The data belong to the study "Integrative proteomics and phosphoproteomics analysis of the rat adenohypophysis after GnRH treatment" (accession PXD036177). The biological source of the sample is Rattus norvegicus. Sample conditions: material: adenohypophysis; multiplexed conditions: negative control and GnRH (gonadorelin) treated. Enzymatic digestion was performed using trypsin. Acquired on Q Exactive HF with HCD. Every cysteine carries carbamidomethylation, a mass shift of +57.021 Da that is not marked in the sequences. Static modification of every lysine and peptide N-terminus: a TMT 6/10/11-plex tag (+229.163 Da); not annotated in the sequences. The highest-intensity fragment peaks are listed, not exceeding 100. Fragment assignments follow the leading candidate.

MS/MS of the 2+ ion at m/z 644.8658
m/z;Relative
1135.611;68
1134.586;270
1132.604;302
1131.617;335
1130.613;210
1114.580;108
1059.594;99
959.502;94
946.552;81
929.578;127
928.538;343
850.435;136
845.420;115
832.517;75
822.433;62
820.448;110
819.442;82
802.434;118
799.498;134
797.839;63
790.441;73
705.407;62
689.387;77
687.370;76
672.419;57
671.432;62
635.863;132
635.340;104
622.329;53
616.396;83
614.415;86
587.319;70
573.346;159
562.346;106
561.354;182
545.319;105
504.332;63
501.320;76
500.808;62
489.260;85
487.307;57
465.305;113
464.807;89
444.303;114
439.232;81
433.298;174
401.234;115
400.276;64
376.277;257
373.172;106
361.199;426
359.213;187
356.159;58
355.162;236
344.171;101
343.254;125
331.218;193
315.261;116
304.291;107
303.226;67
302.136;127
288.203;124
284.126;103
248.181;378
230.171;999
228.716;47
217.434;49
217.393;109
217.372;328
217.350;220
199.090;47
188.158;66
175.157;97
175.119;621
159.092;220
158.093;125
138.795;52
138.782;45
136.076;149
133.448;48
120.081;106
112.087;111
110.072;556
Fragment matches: 175.119: y(1) +R, 361.199: y(2) +W, 845.420: y(7), 331.218: b(1) +T, 444.303: b(2) +L, 501.320: b(3) +G, 614.415: b(4) +L, 671.432: b(5) +G, 799.498: b(6) +Q, 928.538: b(7) +E, 158.093: y(1)-NH3, 344.171: y(2)-NH3, 303.226: a(1), 635.863: precursor-H2O²⁺, 112.087: immonium R-NH3, 159.092: immonium W, 230.171: tag ion
Match: TLGLGQEWR (confident, 99%)
Calculated mass: 1287.7138 Da; Precursor mass error: +2.5 ppm; Bond coverage: 8 of 8; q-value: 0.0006; Protein match: Multifunctional procollagen lysine hydroxylase and glycosyltransferase LH3 (Plod3, Q5U367)